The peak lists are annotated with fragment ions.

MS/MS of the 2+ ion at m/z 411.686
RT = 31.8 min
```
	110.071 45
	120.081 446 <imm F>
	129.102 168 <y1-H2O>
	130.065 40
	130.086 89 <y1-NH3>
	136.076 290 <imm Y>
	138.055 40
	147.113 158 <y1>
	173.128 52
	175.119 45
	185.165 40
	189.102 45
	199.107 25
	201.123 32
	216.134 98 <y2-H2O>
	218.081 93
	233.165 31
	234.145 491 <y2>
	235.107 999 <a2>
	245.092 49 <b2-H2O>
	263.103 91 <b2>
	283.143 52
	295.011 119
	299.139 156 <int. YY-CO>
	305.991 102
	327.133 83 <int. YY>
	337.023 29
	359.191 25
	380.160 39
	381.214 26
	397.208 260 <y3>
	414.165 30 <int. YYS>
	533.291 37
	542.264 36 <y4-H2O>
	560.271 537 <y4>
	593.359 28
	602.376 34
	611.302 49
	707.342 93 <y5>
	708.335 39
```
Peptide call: N[Deamidated]FYYSK (confident)
Elemental formula: C40H51N7O12 | Calculated monoisotopic mass: 821.3596 Da | Protein match: Small ribosomal subunit protein mS39 (PTCD3, Q96EY7) | Residues the ladder does not order: none

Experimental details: Sample from Homo sapiens. The protease used was trypsin. Note that fragmentation was by HCD.